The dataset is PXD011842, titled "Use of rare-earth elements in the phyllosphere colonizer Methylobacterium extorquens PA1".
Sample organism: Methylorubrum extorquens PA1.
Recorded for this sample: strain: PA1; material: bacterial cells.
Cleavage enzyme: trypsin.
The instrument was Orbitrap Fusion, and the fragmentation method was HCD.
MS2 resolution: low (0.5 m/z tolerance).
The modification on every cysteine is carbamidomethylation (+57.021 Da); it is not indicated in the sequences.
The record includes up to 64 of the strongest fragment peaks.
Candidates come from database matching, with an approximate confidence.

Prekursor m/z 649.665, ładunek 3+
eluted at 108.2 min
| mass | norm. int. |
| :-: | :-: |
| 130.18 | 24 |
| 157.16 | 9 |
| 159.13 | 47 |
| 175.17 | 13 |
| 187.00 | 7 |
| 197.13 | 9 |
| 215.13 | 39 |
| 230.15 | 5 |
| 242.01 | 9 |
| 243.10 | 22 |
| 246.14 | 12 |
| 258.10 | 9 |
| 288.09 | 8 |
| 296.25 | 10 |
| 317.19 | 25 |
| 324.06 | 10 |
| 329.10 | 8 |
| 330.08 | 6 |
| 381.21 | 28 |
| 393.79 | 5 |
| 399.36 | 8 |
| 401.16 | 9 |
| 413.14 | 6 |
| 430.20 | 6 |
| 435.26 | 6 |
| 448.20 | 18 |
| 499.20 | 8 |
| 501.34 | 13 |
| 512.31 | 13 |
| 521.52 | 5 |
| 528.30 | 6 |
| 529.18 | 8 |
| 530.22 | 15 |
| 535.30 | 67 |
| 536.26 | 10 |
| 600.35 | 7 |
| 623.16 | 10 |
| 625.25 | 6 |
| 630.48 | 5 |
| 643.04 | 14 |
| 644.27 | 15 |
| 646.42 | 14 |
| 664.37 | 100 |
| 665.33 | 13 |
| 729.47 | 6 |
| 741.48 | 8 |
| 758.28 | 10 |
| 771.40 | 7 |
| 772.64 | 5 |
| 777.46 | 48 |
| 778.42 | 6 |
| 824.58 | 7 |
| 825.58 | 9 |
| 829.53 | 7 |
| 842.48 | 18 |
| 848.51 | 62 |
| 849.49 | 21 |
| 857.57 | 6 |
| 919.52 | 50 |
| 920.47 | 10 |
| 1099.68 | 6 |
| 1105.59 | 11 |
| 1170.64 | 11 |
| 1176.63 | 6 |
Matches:
  EIVGMIQAWAALESMAAR [99%]
Elemental formula: C85H139N23O25S2
Theoretical neutral mass: 1945.9754 Da
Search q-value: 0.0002
Marked peaks: {"y1-H2O": 157.16, "immonium W": 159.13, "y1": 175.17, "a2": 215.13, "b2": 243.10, "y2": 246.14, "y3": 317.19, "b4-H2O": 381.21, "b4": 399.36, "y4-H2O": 430.20, "y4": 448.20, "b5-H2O": 512.31, "b5": 530.22, "y5": 535.30, "y5 isotope": 536.26, "y6-H2O": 646.42, "y6": 664.37, "y6 isotope": 665.33, "b14-H2O^2+": 741.48, "b7": 771.40, "y7": 777.46, "y7 isotope": 778.42, "b8": 842.48, "y8": 848.51, "y8 isotope": 849.49, "y9": 919.52, "y9 isotope": 920.47, "b10": 1099.68, "y10": 1105.59, "b11": 1170.64, "y11": 1176.63}